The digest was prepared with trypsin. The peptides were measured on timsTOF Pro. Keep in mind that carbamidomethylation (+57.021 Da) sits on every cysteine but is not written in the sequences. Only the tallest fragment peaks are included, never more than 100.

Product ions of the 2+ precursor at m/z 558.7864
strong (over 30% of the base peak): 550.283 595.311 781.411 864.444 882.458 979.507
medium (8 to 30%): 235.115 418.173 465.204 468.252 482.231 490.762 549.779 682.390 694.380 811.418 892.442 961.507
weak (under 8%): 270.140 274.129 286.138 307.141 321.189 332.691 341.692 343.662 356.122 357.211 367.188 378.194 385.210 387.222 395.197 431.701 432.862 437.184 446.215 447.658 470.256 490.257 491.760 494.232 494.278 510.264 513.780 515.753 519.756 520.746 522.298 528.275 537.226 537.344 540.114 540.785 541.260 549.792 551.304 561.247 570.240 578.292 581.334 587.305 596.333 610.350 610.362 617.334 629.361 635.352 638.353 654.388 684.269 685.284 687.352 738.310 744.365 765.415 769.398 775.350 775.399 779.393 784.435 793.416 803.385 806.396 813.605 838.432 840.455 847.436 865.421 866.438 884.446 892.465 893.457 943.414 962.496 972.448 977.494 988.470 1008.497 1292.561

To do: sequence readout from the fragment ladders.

The precursor sits at m/z 558.7864 with charge 2+, so the neutral mass is 1115.558 Da.

Reading the y ions from the C-terminus, with water plus a proton (19.018) as the start:
y 395.197: +376.179 = a gap that this step does not resolve
y 482.231: +87.034 = S
y 595.311: +113.080 = L/I
y 694.380: +99.069 = V
y 781.411: +87.031 = S
y 882.458: +101.047 = T
y 979.507: +97.049 = P
What is left from the last y ion to MH+: 137.06 = H

The b-ion series, read from the N-terminus, with a start of 1.007 (one proton):
b2 235.115: +234.108 = a gap that may be A + Y, or F + S, or H + P (this step gives no order)
b 635.352: +400.237 = a gap that this step does not resolve
b 779.393: +144.041 = a gap that may be G + S (this step gives no order)
What is left from the last b ion to MH+ less water: 319.16 = a gap that may be R + Y (this step gives no order)

b 779.393 plus y 395.197 differs from the neutral mass plus two protons by 57.02 = G

These steps get as far as HPTSVLSG[319.16 Da], leaving the gaps open. L = Leu or Ile.

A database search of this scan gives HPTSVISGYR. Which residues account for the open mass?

319.16 = YR (calculated 319.164)
Peptide mass: 1115.572 Da (calculated).

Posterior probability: 0.99
Fragment assignments:
- y3, 395.197
- y4, 482.231
- y5, 595.311
- y6, 694.380
- y7, 781.411
- y8, 882.458
- y9, 979.507
- y9++, 490.257
- b2, 235.115
- b6, 635.352
- b8, 779.393
- y4-NH3, 465.204
- y5-NH3, 578.292
- y8-H2O, 864.444
- y8-NH3, 865.421
- y9-H2O, 961.507
- b6-H2O, 617.334
- precursor-H2O++, 549.779
- internal PTS, 286.138
- internal VISG, 357.211
- internal SVIS, 387.222